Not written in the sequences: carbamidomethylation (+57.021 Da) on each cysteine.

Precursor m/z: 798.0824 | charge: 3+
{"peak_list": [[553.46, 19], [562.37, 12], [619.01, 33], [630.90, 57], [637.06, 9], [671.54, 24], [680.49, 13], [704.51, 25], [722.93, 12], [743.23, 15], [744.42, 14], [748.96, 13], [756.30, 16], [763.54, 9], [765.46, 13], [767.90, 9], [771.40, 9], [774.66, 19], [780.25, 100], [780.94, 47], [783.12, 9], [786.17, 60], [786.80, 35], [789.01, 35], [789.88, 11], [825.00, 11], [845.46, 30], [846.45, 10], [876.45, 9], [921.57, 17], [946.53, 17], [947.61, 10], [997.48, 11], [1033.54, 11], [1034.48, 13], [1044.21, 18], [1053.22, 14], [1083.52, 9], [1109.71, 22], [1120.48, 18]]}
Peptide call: EPPPPKPVDTTLSSTTDNQVLR
Confidence: highly likely, 90%
Modifications: none; Formula: C103H170N28O37; Calculated monoisotopic mass: 2391.2282 Da; Precursor error: -1.2 ppm; Bonds covered: 8 of 21; Precursor neutral mass: 2391.225 Da; Residues the ladder does not order: E1-P2, P3-L12, D17-V20
Fragment assignments: 744.42 = y6+; 845.46 = y7+; 946.53 = y8+; 1033.54 = y9+; 1120.48 = y10+; 1083.52 = y20++; 637.06 = b12++; 680.49 = b13++; 774.66 = b15++; 825.00 = b16++; 1053.22 = b20++; 1109.71 = b21++; 671.54 = b13-H2O++; 765.46 = b15-H2O++; 1044.21 = b20-H2O++; 846.45 = y7+ isotope; 947.61 = y8+ isotope

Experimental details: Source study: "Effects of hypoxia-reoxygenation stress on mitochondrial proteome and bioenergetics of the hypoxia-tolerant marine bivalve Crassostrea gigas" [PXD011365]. Species: Magallana gigas. The sample: material: gill mitochondria; extract: phosphoprotein-enriched mitochondrial proteins. Proteins were digested with trypsin. Fragment m/z values are accurate only to about 0.5.